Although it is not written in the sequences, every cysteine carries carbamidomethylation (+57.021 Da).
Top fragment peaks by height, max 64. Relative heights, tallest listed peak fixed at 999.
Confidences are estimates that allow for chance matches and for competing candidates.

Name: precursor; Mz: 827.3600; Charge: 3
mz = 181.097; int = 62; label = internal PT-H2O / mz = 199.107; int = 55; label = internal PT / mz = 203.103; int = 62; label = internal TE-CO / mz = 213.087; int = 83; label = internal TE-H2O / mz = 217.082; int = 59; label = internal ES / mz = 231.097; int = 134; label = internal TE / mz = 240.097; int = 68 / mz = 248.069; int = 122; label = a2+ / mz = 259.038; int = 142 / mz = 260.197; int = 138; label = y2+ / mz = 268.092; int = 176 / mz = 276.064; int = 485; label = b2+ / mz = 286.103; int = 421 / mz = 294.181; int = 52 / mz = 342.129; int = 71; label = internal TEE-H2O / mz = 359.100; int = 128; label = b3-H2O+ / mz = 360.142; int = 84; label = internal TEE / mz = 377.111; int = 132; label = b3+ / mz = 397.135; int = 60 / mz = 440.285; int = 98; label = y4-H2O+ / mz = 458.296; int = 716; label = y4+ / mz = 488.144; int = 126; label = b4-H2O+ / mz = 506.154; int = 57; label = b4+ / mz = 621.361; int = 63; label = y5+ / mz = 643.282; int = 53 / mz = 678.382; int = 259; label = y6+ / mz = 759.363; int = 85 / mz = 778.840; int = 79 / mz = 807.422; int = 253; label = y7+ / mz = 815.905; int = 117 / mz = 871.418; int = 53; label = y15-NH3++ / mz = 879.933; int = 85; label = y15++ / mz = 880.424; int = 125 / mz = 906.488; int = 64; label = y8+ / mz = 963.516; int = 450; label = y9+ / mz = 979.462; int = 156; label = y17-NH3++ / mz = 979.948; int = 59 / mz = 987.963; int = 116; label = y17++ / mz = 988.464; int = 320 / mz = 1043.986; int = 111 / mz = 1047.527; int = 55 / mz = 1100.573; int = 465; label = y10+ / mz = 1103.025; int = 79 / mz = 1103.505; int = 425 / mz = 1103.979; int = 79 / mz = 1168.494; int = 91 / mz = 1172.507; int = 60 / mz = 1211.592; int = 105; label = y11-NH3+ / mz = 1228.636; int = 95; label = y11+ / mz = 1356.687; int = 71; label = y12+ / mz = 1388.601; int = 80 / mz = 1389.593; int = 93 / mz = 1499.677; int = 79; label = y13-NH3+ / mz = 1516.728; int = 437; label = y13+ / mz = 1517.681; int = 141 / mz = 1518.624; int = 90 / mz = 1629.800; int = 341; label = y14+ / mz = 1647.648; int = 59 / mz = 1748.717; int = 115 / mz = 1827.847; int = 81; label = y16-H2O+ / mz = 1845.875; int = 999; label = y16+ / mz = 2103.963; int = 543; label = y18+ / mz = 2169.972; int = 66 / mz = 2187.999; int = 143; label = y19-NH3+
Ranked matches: {"DCTEESELCQQHGVEGYPTLK": "99%"}
Modifications: only the fixed ones
Formula: C102H158N28O40S2
Theoretical neutral mass: 2479.0632 Da
Mass error: -2.0 ppm
Share of listed intensity explained: 69%
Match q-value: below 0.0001
Taxon: Sordaria macrospora
Precursor neutral mass: 2479.058 Da
Order taken from the database: D1-C2, P18-T19, L20-K21

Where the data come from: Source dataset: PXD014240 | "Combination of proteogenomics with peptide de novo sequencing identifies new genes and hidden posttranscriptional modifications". The sample originates from Sordaria macrospora. Sample details: strain: R19027 (wild type); genotype: wild type; genome: PRJNA391581; material: mycelium; time: 7 days; medium: BMM liquid medium; method: trypsin digestion, pH 8. The digestion used trypsin.